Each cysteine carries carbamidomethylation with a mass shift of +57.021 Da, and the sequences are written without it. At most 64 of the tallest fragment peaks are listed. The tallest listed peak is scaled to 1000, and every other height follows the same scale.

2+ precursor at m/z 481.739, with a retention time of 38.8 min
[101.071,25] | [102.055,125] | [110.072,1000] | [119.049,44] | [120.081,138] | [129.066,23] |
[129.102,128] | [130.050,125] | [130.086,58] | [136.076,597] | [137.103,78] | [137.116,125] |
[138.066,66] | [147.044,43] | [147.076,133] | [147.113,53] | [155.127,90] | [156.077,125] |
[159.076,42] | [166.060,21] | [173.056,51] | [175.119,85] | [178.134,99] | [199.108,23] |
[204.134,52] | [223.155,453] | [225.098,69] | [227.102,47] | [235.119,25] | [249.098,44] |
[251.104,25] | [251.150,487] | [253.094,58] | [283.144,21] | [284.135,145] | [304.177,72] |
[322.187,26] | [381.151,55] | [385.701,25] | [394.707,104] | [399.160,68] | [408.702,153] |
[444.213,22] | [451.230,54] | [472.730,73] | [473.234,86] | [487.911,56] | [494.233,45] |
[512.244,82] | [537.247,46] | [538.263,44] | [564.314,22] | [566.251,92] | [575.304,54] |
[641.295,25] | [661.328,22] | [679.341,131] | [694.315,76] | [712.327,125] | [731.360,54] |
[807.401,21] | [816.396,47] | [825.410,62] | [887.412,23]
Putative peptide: HLAELN[+0.9840]HQ
Certainty: near certain
Mods: deamidation on N6
Protein: Prosaposin (PSAP, P07602)
Species: Homo sapiens
Stretches of unproven order: none
Annotated peaks: 101.071 imm Q | 102.055 imm E | 110.072 imm H | 129.066 y1-H2O | 130.050 y1-NH3 | 147.076 y1 | 223.155 a2 | 225.098 int. N[+0.9840]H-CO | 251.150 b2 | 253.094 int. N[+0.9840]H | 284.135 y2 | 304.177 b3-H2O | 322.187 b3 | 381.151 y3-H2O | 399.160 y3 | 408.702 b7^2 | 451.230 b4 | 472.730 precursor-H2O^2 | 473.234 precursor-H2O^2 13C | 494.233 y4-H2O | 512.244 y4 | 564.314 b5 | 661.328 b6-H2O | 679.341 b6 | 694.315 y6-H2O | 712.327 y6 | 807.401 y7-H2O | 816.396 b7 | 825.410 y7

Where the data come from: Source species: Homo sapiens. Recorded for this sample: material: prostate tissue, formalin-fixed paraffin-embedded; method: Super-SILAC spike-in standard, SAX fractionation, Q Exactive; extract: whole cell protein extract, FASP digest. For these spectra the fragmentation method was HCD.